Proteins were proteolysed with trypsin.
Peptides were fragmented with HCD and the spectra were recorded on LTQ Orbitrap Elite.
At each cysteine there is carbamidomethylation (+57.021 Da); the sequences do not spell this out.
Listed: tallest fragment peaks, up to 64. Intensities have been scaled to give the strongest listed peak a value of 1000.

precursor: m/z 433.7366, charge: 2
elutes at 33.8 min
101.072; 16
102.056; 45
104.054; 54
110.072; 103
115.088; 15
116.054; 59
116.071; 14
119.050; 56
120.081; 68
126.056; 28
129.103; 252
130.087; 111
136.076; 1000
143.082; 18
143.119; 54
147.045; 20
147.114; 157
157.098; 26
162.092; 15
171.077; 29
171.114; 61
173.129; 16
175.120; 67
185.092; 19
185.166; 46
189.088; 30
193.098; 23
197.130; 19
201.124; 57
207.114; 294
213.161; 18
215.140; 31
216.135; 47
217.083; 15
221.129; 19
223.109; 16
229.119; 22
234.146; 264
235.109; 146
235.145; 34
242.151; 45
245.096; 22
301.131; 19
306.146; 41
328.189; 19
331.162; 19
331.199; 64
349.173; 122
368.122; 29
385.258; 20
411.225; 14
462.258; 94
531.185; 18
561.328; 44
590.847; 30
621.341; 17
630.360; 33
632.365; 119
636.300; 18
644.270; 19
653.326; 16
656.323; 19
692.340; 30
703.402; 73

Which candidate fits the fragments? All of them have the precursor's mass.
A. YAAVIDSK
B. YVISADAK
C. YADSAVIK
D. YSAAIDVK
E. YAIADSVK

Choose A, YAAVIDSK. Tally of matched b and y ions: 9 for A, 2 for B, 4 for C, 2 for D and 4 for E.

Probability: 0.99
Ion assignments: Y immonium at 136.076 | a2 at 207.114 | y2 at 234.146 | y1-H2O at 129.103 | y1 at 147.114 | b2 at 235.109 | y3 at 349.173 | y6 at 632.365 | y1-NH3 at 130.087 | y4 at 462.258 | y7 at 703.402 | AV internal at 171.114 | ID-CO internal at 201.124 | AV-CO internal at 143.119 | y2-H2O at 216.135 | VI-CO internal at 185.166 | AAV internal at 242.151 | y5 at 561.328 | b3 at 306.146 | ID internal at 229.119 | VID internal at 328.189 | y3-H2O at 331.162 | VI internal at 213.161 | AA internal at 143.082 | AA-CO internal at 115.088